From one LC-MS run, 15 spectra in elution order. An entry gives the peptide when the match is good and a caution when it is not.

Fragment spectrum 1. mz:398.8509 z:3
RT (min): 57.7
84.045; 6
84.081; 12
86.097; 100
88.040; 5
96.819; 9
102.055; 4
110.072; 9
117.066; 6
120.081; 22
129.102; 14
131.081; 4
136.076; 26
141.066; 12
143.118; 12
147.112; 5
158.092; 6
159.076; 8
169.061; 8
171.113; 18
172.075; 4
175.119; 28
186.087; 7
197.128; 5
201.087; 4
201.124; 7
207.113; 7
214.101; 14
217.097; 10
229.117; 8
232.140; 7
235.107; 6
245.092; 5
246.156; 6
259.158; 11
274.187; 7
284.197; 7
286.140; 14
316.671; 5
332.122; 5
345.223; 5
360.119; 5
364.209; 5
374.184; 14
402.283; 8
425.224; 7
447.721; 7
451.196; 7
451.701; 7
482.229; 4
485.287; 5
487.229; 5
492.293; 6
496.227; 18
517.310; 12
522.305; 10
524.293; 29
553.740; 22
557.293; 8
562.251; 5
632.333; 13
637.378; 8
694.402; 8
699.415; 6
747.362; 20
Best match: ANS[Formyl]FDDDKVR, strong, 90%
Mods: formylation on S3; Formula: C49H75N15O20
Assignments: 84.081: imm K-NH3, 88.040: imm D, 120.081: imm F, 158.092: a2, 169.061: b2-NH3, 175.119: y1, 186.087: b2, 259.158: y4++, 274.187: y2, 316.671: y5++, 374.184: y6++, 402.283: y3, 447.721: y7++, 496.227: y8-H2O++, 517.310: y4, 553.740: y9-NH3++, 562.251: y9++, 632.333: y5, 747.362: y6

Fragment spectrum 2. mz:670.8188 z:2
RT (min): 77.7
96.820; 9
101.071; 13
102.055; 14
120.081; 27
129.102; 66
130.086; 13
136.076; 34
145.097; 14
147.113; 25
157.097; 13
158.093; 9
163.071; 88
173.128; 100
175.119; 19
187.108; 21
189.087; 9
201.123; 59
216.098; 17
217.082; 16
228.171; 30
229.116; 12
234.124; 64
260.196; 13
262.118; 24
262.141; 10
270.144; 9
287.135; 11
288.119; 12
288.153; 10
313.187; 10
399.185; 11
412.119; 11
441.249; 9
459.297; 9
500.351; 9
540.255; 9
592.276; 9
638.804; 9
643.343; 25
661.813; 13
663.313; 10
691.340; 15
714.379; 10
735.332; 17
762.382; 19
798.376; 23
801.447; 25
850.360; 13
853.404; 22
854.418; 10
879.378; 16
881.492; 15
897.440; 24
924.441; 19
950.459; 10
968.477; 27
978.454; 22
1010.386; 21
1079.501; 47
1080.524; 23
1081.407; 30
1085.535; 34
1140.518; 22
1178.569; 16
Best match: SLSEAGNKYEVSG, very strong, 99%
Mods: none; Formula: C56H89N15O23
Assignments: 102.055: imm E, 136.076: imm Y, 163.071: y2, 173.128: a2, 201.123: b2, 262.141: y3, 270.144: b3-H2O, 288.119: int(SEA), 288.153: b3, 399.185: b4-H2O, 540.255: b10++, 661.813: prec-H2O++, 853.404: y8, 924.441: y9, 950.459: b9, 1079.501: b10, 1140.518: y11, 1178.569: b11

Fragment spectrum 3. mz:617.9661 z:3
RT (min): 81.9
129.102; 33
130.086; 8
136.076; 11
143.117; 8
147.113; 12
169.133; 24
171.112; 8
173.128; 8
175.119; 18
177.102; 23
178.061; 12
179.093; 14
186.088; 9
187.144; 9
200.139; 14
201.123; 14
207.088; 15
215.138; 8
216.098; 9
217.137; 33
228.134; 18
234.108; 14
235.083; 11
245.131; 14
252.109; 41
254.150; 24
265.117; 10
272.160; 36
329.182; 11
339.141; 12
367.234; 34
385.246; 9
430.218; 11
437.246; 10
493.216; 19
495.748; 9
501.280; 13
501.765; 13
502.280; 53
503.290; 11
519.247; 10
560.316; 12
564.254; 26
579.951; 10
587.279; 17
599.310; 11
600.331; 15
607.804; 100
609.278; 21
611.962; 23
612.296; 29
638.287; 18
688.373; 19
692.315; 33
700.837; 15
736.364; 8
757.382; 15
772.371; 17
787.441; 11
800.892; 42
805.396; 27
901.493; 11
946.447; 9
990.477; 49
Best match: GH[Carbamidomethyl]SLADPDELRAEQEK, very weak, 30% / [Carbamidomethyl]-GHSLADPDELRAEQEK, very weak, 10% / other, weak, 60%
The peaks do not settle the modification site.
Assignments (best match): 129.102: y1-H2O, 130.086: y1-NH3, 147.113: y1, 252.109: b2, 254.150: int(SLA-H2O), 272.160: int(SLA), 339.141: b3, 437.246: y7++, 501.765: y8++, 607.804: y10++, 611.962: prec-H2O+++, 612.296: prec-NH3+++, 638.287: b6, 700.837: y12++, 757.382: y13++, 800.892: y14++

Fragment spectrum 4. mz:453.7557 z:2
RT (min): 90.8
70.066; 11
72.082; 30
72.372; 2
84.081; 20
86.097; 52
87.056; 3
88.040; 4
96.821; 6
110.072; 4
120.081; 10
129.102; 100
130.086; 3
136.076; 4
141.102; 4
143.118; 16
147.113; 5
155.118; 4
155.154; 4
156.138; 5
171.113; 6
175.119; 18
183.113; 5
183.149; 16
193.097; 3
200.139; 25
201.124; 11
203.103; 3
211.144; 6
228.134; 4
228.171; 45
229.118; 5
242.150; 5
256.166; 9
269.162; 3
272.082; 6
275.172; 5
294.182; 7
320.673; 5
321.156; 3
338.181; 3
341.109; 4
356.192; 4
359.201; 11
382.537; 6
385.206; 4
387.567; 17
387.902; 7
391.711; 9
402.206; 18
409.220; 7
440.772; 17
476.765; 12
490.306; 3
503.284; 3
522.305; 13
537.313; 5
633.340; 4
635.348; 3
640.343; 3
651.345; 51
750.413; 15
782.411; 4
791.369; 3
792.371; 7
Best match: [Carbamidomethyl]-VVELAYR, strong, 85% / other, very weak, 15%
Mods: carbamidomethylation on the N-terminus; Formula: C41H67N11O12
Assignments: 72.082: imm V, 86.097: imm L/I, 129.102: a1, 136.076: imm Y, 175.119: y1, 201.124: int(VE-CO), 228.171: a2, 229.118: int(VE), 256.166: b2, 321.156: y2-NH3, 338.181: y2, 385.206: b3, 409.220: y3, 522.305: y4, 633.340: y5-H2O, 651.345: y5, 750.413: y6

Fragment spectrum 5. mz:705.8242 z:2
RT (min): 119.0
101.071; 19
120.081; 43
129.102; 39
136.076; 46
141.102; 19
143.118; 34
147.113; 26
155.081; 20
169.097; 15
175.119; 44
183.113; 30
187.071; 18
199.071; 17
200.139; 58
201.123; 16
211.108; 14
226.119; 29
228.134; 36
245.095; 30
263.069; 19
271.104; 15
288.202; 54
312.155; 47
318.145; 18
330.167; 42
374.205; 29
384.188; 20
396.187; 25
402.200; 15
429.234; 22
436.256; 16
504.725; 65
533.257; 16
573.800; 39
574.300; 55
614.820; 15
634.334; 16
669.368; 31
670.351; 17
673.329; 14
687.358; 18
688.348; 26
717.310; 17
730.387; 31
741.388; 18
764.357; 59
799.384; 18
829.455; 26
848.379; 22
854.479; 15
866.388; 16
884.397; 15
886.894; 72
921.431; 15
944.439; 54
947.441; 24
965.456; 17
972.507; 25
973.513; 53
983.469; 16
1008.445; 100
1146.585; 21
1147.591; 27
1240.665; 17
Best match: GSSGLPM[Oxidation]PDTEFR as its M+1 isotope, weak, 60% / other, weak, 40%
Assignments: 120.081: imm F, 175.119: y1, 271.104: b4-H2O, 374.205: a5, 384.188: b5-H2O, 402.200: b5, 504.725: y8++, 764.357: y6, 1008.445: y8

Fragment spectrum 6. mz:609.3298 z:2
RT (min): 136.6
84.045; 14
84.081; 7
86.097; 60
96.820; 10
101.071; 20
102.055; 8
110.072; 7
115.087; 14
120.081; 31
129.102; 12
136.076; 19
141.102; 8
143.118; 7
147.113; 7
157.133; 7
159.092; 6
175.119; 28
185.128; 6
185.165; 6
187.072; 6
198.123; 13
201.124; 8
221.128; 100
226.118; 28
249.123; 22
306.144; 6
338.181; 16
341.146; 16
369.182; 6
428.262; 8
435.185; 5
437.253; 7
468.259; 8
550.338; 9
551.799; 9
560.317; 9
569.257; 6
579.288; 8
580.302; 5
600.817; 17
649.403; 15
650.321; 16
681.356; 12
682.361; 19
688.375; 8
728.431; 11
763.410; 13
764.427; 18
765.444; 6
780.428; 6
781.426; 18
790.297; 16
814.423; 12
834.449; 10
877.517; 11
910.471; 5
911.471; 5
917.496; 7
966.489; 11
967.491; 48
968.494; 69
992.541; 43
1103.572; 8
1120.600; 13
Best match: PQDLDVIVYR, very strong, 99%
Mods: none; Formula: C55H88N14O17
Assignments: 84.045: imm Q-NH3, 86.097: imm L/I, 101.071: imm Q, 136.076: imm Y, 175.119: y1, 198.123: a2, 226.118: b2, 338.181: y2, 341.146: b3, 437.253: y3, 550.338: y4, 551.799: y9-H2O++, 569.257: b5, 600.817: prec-NH3++, 649.403: y5, 650.321: b6-H2O, 764.427: y6, 877.517: y7, 992.541: y8, 1103.572: y9-NH3, 1120.600: y9

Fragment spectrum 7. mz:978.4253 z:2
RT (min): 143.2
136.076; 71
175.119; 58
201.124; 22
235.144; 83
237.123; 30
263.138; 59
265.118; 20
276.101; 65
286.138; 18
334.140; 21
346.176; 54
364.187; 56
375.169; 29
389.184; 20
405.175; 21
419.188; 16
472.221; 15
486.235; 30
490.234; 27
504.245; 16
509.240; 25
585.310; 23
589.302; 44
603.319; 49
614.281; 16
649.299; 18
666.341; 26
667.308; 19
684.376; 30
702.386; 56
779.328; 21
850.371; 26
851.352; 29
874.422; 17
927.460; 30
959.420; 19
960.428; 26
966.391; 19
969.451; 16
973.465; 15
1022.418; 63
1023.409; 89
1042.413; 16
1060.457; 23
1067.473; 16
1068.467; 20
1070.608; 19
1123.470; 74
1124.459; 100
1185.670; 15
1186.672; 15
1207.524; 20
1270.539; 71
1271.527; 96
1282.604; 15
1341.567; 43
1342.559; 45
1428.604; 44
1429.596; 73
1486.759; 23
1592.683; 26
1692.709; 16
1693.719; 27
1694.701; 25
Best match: YVTYSAFTGDAS[Formyl]VM[Oxidation]EDR, strong, 85% / other, very weak, 15%
Mods: formylation on S12 and oxidation on M14; Formula: C84H122N20O32S
Assignments: 136.076: imm Y, 175.119: y1, 201.124: int(VT), 235.144: a2, 237.123: int(TY-CO), 263.138: b2, 265.118: int(TY), 286.138: int(AS[Formyl]V), 346.176: b3-H2O, 364.187: b3, 419.188: y3, 509.240: b4-H2O, 614.281: b5, 667.308: b6-H2O, 851.352: y7, 966.391: y8, 1023.409: y9, 1060.457: y10-CH4SO, 1124.459: y10, 1207.524: y11-CH4SO, 1271.527: y11, 1342.559: y12, 1429.596: y13, 1592.683: y14, 1693.719: y15

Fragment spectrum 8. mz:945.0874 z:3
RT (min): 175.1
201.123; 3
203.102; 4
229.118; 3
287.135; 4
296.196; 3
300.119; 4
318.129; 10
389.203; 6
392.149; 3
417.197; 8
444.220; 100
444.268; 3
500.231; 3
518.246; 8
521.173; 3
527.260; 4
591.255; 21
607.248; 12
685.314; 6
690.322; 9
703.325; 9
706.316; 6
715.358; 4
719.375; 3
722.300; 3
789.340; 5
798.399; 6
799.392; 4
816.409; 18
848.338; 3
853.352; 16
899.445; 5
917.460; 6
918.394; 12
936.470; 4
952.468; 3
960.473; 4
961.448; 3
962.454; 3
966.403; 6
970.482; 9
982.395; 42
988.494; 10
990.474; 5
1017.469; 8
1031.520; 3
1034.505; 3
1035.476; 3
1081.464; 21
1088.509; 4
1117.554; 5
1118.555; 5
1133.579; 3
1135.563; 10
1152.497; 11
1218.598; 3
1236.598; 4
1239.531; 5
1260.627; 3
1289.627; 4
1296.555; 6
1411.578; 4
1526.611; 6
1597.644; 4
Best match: TTDVTGQITAFTADDGSAVEM[Dioxidation]VM[Oxidation]PGDR, strong, 90%
Mods: dioxidation on M21 and oxidation on M23; Formula: C115H185N31O48S2
Assignments: 201.123: int(VT), 203.102: b2, 229.118: int(VE), 287.135: int(TGQ), 300.119: b3-H2O, 318.129: b3, 389.203: a4, 392.149: int(VEM[Dioxidation]), 417.197: b4, 444.220: y4, 500.231: b5-H2O, 518.246: b5, 527.260: y5-CH4SO, 591.255: y5, 685.314: b7-H2O, 690.322: y6, 703.325: b7, 798.399: b8-H2O, 816.409: b8, 853.352: y7, 899.445: b9-H2O, 917.460: b9, 918.394: y8-CH4SO, 970.482: b10-H2O, 982.395: y8, 988.494: b10, 1017.469: y9-CH4SO, 1081.464: y9, 1088.509: y10-CH4SO, 1117.554: b11-H2O, 1118.555: b11-H2O M+1, 1135.563: b11, 1152.497: y10, 1218.598: b12-H2O, 1236.598: b12, 1239.531: y11, 1289.627: b13-H2O, 1296.555: y12, 1411.578: y13, 1526.611: y14, 1597.644: y15

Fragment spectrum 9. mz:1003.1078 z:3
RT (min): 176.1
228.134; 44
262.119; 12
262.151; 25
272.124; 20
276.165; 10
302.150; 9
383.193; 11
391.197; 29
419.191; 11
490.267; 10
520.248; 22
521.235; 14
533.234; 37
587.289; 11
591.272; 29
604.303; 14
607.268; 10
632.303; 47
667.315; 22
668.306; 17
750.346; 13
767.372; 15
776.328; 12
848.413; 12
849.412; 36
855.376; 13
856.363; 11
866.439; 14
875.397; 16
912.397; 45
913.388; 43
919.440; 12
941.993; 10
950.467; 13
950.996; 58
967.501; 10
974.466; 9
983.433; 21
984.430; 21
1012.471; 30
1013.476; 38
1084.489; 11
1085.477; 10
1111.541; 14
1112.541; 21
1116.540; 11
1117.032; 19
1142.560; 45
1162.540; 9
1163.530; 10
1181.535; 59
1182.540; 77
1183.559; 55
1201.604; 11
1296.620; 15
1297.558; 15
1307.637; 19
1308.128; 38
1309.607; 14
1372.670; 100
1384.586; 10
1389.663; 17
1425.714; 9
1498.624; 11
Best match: FTAAVNYVADAGEAEN[Deamidated]SDPTAGGMFGSNSR, weak, 45% / FTAAVNYVADAGEAENSDPTAGGMFGSNSR as its M+1 isotope, very weak, 10% / other, weak, 45%
Assignments (best match): 262.151: y2, 302.150: b3-H2O, 391.197: b4, 419.191: y8-H2O++, 490.267: b5, 520.248: y5, 591.272: y12++, 604.303: b6, 667.315: y6, 750.346: b7-NH3, 767.372: b7, 849.412: b8-NH3, 855.376: y8, 866.439: b8, 912.397: y9, 983.433: y10, 984.430: y10 M+1, 1084.489: y11, 1163.530: b12-NH3, 1181.535: y12, 1182.540: y12 M+1, 1309.607: b13, 1498.624: y15

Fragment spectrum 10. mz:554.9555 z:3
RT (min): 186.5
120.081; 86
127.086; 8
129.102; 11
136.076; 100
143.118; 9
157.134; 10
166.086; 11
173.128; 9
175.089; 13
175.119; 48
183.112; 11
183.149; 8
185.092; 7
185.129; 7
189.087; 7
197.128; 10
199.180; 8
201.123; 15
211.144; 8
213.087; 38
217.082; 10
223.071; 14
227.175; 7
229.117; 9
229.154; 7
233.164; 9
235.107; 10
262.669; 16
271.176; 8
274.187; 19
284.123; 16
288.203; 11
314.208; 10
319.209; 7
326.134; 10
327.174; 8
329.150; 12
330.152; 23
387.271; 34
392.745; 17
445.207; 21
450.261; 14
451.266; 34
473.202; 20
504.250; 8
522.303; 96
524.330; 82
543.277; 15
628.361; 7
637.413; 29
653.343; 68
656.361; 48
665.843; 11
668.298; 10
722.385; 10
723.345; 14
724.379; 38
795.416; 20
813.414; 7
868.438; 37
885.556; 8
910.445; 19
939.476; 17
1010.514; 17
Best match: KLED[Carbamidomethyl]LPDAAMAYLR, very weak, 25% / KLE[Carbamidomethyl]DLPDAAMAYLR, very weak, 25% / K[Carbamidomethyl]LEDLPDAAMAYLR, very weak, 10% / other, weak, 40%
The peaks do not settle the modification site.
Assignments (best match): 136.076: imm Y, 175.119: y1, 183.149: int(LP-CO), 185.092: int(PD-CO), 211.144: int(LP), 213.087: int(PD), 235.107: int(AY), 271.176: y2-NH3, 284.123: int(PDA), 288.203: y2, 327.174: y5++, 451.266: y3, 504.250: y9++, 522.303: y4, 543.277: b4, 628.361: a5, 653.343: y5, 656.361: b5, 724.379: y6, 795.416: y7, 868.438: b7, 910.445: y8, 939.476: b8, 1010.514: b9

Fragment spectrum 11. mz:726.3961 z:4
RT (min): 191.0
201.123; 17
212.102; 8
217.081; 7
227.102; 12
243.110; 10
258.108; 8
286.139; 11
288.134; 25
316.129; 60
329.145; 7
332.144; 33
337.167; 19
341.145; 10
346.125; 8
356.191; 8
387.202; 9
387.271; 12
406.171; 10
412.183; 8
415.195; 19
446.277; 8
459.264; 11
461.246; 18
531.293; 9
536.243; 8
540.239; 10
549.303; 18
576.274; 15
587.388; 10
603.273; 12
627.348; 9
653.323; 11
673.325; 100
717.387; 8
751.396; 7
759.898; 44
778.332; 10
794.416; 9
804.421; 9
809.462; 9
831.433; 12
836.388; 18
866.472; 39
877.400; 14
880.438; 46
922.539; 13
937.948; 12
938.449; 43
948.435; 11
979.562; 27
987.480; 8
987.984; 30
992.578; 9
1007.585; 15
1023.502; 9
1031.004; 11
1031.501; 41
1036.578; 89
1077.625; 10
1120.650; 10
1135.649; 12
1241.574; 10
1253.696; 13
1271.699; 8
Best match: GLLLRPVEEYTIPNEAQLPELSH[Carbamidomethyl]VK, very weak, 30% / GLLLRPVEEYTIPNEAQLPE[Carbamidomethyl]LSHVK, very weak, 10% / other, weak, 60%
The peaks do not settle the modification site.
Assignments (best match): 627.348: b11-H2O++, 759.898: y13++, 866.472: y7, 979.562: y8, 1007.585: b9, 1253.696: b11-H2O, 1271.699: b11

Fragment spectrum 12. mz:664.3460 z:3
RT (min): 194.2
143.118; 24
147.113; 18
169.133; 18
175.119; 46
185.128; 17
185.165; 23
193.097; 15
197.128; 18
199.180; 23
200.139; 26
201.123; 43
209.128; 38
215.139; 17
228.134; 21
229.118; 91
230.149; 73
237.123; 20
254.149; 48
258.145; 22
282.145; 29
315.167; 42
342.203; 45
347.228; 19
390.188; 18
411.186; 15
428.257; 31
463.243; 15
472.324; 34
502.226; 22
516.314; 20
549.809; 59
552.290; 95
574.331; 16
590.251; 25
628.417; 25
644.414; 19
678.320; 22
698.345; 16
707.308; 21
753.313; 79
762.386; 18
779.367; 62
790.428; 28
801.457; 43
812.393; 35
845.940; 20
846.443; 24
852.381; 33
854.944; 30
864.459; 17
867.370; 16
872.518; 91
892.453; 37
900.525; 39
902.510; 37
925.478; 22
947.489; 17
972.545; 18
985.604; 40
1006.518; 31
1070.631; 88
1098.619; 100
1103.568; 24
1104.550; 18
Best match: LMLN[Deamidated]EALTPPFSSNVIDK as its M+1 isotope, weak, 50% / other, weak, 50%
Assignments: 147.113: y1, 552.290: y10++, 1006.518: y9, 1103.568: y10

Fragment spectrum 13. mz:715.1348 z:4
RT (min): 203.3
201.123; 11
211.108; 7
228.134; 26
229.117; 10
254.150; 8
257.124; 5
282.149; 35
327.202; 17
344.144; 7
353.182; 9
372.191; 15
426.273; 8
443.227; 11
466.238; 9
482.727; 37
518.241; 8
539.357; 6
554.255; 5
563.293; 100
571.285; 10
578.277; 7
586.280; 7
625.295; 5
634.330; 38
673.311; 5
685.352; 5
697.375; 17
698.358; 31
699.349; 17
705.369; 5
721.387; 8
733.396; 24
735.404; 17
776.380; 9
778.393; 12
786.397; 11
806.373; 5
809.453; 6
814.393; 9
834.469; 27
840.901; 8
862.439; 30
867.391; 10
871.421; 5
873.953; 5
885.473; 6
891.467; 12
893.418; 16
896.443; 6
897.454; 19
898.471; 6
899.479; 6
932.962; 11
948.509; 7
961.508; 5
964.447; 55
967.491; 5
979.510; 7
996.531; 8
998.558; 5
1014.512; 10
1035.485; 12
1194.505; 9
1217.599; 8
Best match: VQVVLNEDVLSLGKDGDLVEVAPGYAR as its M+2 isotope, very strong, 99%
Mods: none; Formula: C126H207N33O42
Assignments: 201.123: int(LS), 211.108: b2-NH3, 228.134: b2, 229.117: int(DL), 282.149: y5++, 327.202: b3, 344.144: int(EDV), 426.273: b4, 466.238: y4, 539.357: b5, 563.293: y5, 634.330: y6, 733.396: y7, 862.439: y8, 873.953: y17++, 891.467: b17++, 897.454: b8, 961.508: y9, 979.510: b9-NH3, 996.531: b9

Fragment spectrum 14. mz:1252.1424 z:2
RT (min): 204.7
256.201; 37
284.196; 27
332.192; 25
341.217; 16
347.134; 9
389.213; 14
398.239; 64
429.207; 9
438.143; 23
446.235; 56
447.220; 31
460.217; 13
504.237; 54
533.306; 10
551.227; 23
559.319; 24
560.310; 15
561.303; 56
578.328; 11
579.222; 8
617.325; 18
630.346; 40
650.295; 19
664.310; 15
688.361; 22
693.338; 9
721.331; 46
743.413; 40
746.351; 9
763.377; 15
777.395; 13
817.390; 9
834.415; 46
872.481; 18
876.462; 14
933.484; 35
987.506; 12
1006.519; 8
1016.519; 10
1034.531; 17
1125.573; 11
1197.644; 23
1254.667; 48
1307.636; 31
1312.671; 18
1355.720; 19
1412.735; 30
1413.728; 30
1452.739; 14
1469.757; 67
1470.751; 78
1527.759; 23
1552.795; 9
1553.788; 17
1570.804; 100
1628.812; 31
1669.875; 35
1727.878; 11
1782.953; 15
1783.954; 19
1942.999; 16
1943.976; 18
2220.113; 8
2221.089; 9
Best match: [Carbamidomethyl]-LINYC[Carbamidomethyl]LVTGGTGPLDELAINGQK, moderate, 70% / other, very weak, 30%
Assignments: 256.201: a2, 284.196: b2, 332.192: y3, 398.239: b3, 429.207: y4-NH3, 438.143: int(NYC[Carbamidomethyl]), 446.235: y4, 533.306: a4, 551.227: int(INYC[Carbamidomethyl]), 559.319: y5, 561.303: b4, 693.338: a5, 721.331: b5, 777.395: y16-NH3++, 817.390: b6-NH3, 834.415: b6, 872.481: y8, 933.484: b7, 987.506: y9, 1016.519: b8-H2O, 1034.531: b8, 1197.644: y11, 1254.667: y12, 1355.720: y13, 1412.735: y14, 1413.728: y14 M+1, 1452.739: y15-NH3, 1469.757: y15, 1470.751: y15 M+1, 1552.795: y16-H2O, 1553.788: y16-NH3, 1570.804: y16, 1669.875: y17, 1782.953: y18, 1783.954: y18 M+1, 1942.999: y19

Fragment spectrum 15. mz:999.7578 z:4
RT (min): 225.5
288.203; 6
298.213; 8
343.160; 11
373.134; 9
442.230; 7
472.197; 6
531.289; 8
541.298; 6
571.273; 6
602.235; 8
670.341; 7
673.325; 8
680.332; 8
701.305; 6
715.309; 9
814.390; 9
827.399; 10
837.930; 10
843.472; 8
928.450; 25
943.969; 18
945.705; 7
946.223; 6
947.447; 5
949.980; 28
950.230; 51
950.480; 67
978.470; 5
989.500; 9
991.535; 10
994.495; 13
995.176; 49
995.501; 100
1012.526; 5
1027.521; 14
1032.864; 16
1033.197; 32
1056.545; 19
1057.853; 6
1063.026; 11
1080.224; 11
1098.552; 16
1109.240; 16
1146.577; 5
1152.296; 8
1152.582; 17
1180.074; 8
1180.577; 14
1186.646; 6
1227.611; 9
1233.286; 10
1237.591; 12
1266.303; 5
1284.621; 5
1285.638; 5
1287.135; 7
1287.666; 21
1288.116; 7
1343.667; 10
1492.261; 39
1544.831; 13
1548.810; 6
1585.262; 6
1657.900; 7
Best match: VVVN[Deamidated]GAESAALPTVLVDYAHTPDGLENALAASRPFTDGR as its M+1 isotope, strong, 90%
Mods: deamidation on N4; Formula: C175H276N48O59
Assignments: 298.213: b3, 343.160: int(VN[Deamidated]GA), 373.134: int(N[Deamidated]GAE), 541.298: b6, 670.341: b7, 837.930: y16++, 943.969: y18++, 949.980: y37++++, 950.230: y37++++ M+1, 950.480: y37++++ M+2, 994.495: y19++, 995.176: y28+++, 995.501: b11-NH3, 1012.526: b11, 1032.864: y29+++, 1033.197: y29+++ M+1, 1056.545: y30+++, 1063.026: y20++, 1080.224: y31+++, 1098.552: y21++, 1109.240: y32+++, 1152.582: b23-NH3++, 1180.074: y22++, 1180.577: b24-H2O++, 1233.286: y36+++, 1237.591: y23++, 1266.303: y37+++, 1287.135: y24++, 1343.667: y25++, 1492.261: y28++, 1548.810: y29++

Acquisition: Digestion of the proteins employed trypsin. Spectra were recorded on Q Exactive using HCD fragmentation.